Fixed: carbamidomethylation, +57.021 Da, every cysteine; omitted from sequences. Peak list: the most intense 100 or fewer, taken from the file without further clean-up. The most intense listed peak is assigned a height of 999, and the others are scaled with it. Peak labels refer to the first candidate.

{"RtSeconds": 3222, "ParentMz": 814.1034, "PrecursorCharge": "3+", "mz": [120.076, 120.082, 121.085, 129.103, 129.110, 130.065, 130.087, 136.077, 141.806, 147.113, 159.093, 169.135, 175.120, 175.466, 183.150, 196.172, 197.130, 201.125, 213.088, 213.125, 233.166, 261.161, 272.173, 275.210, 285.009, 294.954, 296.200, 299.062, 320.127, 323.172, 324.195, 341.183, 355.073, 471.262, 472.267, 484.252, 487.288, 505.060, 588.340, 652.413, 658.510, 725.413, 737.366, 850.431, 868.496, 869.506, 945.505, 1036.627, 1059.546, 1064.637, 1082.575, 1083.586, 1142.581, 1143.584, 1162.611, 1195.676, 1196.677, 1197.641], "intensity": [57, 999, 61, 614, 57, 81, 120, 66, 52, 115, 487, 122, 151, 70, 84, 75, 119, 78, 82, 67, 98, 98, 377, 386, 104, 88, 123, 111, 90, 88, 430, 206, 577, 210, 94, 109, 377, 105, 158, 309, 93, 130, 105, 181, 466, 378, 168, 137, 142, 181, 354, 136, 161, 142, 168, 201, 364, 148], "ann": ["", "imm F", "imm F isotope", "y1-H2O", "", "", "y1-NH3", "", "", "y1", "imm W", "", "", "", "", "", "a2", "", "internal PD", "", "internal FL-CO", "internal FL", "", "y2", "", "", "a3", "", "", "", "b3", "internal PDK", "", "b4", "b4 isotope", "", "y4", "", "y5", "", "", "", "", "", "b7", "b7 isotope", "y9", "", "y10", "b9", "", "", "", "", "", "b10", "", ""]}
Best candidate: (pyro)-QIVFLQRPVMWNSAAQTPDKK
ID confidence: very strong
Calculated mass: 2439.2733 Da; Backbone bonds with an ion: 11 of 20; Taxon: Homo sapiens

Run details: Derived from Homo sapiens. Digestion of the proteins employed trypsin. Peptide fragmentation: HCD.